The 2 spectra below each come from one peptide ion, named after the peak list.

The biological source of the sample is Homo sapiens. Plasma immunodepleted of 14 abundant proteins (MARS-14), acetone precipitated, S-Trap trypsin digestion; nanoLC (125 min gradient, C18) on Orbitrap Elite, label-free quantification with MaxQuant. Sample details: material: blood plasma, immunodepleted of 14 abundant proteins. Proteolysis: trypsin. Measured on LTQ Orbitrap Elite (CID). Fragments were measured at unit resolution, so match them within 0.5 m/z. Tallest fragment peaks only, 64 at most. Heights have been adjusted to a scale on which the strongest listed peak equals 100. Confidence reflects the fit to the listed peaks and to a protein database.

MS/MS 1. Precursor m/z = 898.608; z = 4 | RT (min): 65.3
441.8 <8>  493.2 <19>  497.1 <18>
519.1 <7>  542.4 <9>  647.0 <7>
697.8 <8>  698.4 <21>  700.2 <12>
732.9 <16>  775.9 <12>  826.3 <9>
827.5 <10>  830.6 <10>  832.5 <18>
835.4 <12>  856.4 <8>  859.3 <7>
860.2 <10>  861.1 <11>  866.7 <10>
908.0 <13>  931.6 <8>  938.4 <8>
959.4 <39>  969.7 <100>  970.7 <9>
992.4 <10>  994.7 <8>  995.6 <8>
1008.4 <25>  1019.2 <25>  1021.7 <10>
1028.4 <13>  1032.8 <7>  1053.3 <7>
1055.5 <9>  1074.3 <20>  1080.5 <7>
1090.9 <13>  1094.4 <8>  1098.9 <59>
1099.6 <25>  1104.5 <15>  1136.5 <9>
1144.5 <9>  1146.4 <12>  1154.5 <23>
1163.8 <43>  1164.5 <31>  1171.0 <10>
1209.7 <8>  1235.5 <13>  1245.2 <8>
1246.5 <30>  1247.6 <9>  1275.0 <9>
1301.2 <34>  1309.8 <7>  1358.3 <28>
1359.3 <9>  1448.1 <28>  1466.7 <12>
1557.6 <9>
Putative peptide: QNADQC(cam)C(cam)PEYEC(cam)VC(cam)DPVSC(cam)DLPPVPHC(cam)ER
Posterior probability: 0.90
Monoisotopic mass: 3590.4088 Da
Explained intensity: 45%
Cleavages seen: 13 of 28
Protein match: von Willebrand factor (VWF, P04275)
Protein positions: 2314-2342
Observed mass: 3590.403 Da
Fragment annotation: 969.7 y16 2+, 1098.9 y18 2+, 1163.8 y19 2+, 959.4 y23 3+, 1301.2 b21 2+, 1358.3 y22 2+, 1019.2 y17 2+, 698.4 y5, 1104.5 y9, 1235.5 b20-H2O 2+, 908.0 b14 2+, 700.2 b6-NH3, 1466.7 y12, 830.6 y20 3+, 860.2 b7-NH3, 1245.2 y20 2+, 859.3 b7-H2O, 1309.8 y21 2+, 647.0 y16 3+

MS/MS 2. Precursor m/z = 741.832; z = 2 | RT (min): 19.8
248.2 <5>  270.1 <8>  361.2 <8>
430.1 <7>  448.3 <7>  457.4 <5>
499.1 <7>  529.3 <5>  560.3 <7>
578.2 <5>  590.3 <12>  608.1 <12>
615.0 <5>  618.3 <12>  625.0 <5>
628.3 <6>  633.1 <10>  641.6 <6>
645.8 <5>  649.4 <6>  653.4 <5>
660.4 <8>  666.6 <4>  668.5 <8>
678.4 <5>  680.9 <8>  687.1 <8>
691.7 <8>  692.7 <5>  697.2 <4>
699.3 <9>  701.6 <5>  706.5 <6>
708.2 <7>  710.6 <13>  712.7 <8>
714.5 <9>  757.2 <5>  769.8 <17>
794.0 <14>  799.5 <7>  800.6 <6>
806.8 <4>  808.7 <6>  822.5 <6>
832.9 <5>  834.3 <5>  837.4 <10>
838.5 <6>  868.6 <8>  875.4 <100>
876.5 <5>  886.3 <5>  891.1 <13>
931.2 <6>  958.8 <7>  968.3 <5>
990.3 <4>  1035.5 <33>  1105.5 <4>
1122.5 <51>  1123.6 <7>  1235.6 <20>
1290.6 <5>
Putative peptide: SC(cam)LSC(cam)PENTSTVK
Posterior probability: 0.90
Monoisotopic mass: 1481.6490 Da
Explained intensity: 47%
Cleavages seen: 5 of 12
Protein match: Sushi, von Willebrand factor type A, EGF and pentraxin domain-containing protein 1 (SVEP1, Q4LDE5)
Protein positions: 1085-1097
Observed mass: 1481.649 Da
Fragment annotation: 875.4 y8, 1122.5 y10, 1035.5 y9, 1235.6 y11, 608.1 b5, 618.3 y11 2+, 590.3 b5-H2O, 361.2 b3, 687.1 b6-H2O, 1123.6 y10 13C, 448.3 b4, 649.4 y6, 248.2 b2, 876.5 y8 13C, 834.3 b7, 1105.5 y10-NH3